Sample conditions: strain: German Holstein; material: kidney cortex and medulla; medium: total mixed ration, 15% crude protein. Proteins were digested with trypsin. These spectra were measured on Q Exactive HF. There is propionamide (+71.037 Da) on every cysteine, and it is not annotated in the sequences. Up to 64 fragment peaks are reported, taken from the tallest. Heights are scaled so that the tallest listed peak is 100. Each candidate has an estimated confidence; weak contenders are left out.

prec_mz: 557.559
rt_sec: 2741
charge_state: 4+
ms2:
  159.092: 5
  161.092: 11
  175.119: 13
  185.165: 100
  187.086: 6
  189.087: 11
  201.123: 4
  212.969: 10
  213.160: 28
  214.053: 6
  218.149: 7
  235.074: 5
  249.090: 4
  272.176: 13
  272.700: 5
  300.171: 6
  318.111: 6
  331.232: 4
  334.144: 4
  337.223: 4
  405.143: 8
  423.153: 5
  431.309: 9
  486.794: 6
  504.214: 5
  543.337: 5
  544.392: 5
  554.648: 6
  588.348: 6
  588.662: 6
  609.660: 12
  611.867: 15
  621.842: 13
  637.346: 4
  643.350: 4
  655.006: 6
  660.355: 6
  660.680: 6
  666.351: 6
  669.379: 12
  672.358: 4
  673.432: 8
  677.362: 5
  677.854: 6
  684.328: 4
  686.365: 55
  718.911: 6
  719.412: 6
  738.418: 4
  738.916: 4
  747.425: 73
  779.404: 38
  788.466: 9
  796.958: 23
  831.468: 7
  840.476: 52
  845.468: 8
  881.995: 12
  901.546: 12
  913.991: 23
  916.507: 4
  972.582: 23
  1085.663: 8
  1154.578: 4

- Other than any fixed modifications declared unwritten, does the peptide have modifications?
  Yes, record oxidation on M5.

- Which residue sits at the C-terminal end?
  Arginine, i.e. R.

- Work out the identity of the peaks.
  y_1: 175.119
y_3: 431.309
y_4: 544.392
y_4++: 272.700
y_5: 673.432
y_5++: 337.223
y_6: 788.466
y_7: 901.546
y_8: 972.582
y_8++: 486.794
y_9: 1085.663
y_9++: 543.337
y_10++: 611.867
y_11++: 669.379
y_12++: 718.911
y_13++: 747.425
y_14++: 796.958
y_15++: 840.476
y_16++: 913.991
y_16+++: 609.660
y_17+++: 643.350
y_18+++: 672.358
b_2: 213.160
y_13-H2O++: 738.418
y_13-NH3++: 738.916
y_15-H2O++: 831.468
y_16-CH4SO++: 881.995
a_2: 185.165
internal-ST-CO: 161.092
internal-ST: 189.087
internal-IS: 201.123
internal-M(ox)S: 235.074
internal-TM(ox): 249.090
internal-M(ox)SV: 334.144
internal-STM(ox)S: 423.153
y_12++ isotope: 719.412

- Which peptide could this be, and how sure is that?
  VISTM(ox)SVGVDHLALDEIKKR (prob. 99%)

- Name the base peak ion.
  m/z 185.165 is due to a_2, that is, the first 2 residues (VI), charge 1+, minus CO.

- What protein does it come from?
  Glyoxylate reductase/hydroxypyruvate reductase (GRHPR, F1MB84), residues 77 to 96.

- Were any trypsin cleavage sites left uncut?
  2 (after K18 and K19).

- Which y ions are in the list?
  y1, y3, y4, y5, y6, y7, y8, y9, y10, y11, y12, y13, y14, y15, y16, y17 and y18.